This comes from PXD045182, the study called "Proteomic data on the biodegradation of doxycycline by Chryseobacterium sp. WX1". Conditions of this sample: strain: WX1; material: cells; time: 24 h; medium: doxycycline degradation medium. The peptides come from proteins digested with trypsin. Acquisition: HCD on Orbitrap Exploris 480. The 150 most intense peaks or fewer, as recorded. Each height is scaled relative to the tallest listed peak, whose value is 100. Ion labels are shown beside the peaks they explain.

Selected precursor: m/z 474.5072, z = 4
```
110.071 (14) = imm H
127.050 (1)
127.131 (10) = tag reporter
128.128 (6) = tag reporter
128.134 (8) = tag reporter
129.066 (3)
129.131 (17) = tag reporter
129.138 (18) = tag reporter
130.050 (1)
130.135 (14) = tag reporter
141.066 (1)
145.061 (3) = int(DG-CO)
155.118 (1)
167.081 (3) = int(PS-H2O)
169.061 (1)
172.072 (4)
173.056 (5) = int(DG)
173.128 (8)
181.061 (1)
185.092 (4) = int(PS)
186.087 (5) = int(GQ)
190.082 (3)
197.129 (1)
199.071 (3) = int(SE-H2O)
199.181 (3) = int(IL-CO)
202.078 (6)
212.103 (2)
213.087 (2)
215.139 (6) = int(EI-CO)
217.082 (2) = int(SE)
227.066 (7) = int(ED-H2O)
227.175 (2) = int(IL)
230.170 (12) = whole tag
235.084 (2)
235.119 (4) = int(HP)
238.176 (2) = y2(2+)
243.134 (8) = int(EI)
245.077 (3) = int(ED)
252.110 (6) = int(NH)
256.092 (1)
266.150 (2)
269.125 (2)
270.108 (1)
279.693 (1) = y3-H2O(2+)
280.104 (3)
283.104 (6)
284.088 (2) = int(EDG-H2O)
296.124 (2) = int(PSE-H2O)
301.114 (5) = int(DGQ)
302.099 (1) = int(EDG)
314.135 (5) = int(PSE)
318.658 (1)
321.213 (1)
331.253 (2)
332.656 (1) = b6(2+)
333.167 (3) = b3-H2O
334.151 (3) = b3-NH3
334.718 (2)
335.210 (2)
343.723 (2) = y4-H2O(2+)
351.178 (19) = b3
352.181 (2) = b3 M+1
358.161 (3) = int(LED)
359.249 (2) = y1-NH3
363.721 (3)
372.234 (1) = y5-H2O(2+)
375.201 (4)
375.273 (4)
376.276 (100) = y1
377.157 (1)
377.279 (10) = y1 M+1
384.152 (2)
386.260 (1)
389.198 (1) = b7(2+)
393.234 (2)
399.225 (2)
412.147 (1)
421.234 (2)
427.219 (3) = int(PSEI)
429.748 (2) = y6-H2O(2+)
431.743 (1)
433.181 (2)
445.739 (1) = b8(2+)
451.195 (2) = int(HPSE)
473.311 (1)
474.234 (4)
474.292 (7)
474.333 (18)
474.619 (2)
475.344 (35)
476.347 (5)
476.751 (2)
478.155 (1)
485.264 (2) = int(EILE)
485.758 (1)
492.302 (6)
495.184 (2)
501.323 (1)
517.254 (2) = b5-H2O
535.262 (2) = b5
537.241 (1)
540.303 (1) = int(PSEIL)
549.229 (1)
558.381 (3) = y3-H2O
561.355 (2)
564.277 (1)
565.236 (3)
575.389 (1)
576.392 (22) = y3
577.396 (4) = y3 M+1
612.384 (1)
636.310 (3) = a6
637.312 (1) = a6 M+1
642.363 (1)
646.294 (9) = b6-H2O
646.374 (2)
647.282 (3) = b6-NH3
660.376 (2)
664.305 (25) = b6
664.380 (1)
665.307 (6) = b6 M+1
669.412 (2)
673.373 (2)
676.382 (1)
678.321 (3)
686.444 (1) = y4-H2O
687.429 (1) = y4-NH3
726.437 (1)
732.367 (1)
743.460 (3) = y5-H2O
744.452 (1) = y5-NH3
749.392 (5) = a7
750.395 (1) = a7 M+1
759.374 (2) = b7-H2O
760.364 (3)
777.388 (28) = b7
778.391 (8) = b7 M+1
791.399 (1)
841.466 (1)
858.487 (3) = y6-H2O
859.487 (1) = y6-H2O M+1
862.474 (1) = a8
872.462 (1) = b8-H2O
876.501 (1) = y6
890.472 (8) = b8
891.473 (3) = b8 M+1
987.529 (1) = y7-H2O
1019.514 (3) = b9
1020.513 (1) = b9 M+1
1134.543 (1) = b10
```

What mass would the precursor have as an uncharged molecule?
Take the m/z, subtract 1.00728, multiply what remains by 4, and you get 1894.000 Da.

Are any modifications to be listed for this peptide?
Yes, the following: a TMT 6/10/11-plex tag on K15.

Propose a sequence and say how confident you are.
VNHPSEILEDGQTVK[+229.1629] [confident]

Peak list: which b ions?
b3, b5, b6, b7, b8, b9 and b10.